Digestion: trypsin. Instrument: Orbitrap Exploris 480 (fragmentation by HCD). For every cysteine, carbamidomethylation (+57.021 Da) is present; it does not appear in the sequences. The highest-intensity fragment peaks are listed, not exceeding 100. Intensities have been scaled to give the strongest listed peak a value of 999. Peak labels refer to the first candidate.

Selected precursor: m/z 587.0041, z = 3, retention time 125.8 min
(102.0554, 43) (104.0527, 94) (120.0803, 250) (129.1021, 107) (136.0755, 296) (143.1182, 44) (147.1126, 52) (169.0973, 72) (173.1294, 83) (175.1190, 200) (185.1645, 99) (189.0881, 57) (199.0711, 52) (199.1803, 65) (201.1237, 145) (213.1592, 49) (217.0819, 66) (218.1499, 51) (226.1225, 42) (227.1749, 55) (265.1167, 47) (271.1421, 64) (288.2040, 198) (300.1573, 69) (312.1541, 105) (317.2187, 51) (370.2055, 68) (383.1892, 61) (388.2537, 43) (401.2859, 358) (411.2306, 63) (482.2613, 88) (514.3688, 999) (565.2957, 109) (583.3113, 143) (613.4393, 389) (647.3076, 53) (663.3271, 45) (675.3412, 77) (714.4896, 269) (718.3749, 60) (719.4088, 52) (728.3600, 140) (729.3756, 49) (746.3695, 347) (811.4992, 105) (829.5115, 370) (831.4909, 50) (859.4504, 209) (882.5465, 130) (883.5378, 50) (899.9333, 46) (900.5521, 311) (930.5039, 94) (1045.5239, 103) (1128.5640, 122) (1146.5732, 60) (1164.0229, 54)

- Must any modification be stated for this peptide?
  Nope.

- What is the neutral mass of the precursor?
  Subtract 1.00728 from the m/z and multiply the result by 3: 1757.990 Da.

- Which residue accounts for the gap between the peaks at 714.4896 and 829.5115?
  The match is aspartate (D): gap 115.0219, residue mass 115.0269.

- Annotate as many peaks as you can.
  y_4+ = 514.37 | y_5+ = 613.44 | y_7+ = 829.51 | y_3+ = 401.29 | b_7+ = 746.37 | y_8+ = 900.55 | imm(Y) = 136.08 | y_6+ = 714.49 | b_8+ = 859.45 | y_1+ = 175.12 | y_2+ = 288.20 | int. VT = 201.12 | b_6+ = 583.31 | b_7-H2O+ = 728.36 | y_8-H2O+ = 882.55 | b_11-H2O+ = 1128.56 | b_6-H2O+ = 565.30 | int. PVD = 312.15 | y_7-H2O+ = 811.50 | b_10+ = 1045.52 | int. VI-CO = 185.16 | b_9+ = 930.50 | b_5+ = 482.26 | int. VT-CO = 173.13 | b_2+ = 169.10 | int. LAD = 300.16 | int. DT = 217.08 | int. IL-CO = 199.18 | b_4+ = 383.19 | b_11+ = 1146.57 | a_7+ = 718.37 | int. DT-CO = 189.09 | int. IL = 227.17 | int. DT-H2O = 199.07 | y_8-NH3+ = 883.54 | int. VI = 213.16 | int. TY = 265.12

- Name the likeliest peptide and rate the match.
  APVDVTYLADTVILLR
ID confidence: 99%

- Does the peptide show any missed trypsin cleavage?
  None.

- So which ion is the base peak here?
  The annotation at m/z 514.3688 is y_4+, which stands for the last 4 residues (ILLR), charge 1+.

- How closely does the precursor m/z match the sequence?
  The theoretical m/z is 587.0049, which gives an error of -1.3 ppm.

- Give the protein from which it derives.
  non-specific serine/threonine protein kinase (RL2732, Q1MFQ3, Rhizobium johnstonii), residues 415 to 430; it is shared, with other genes numbering 11.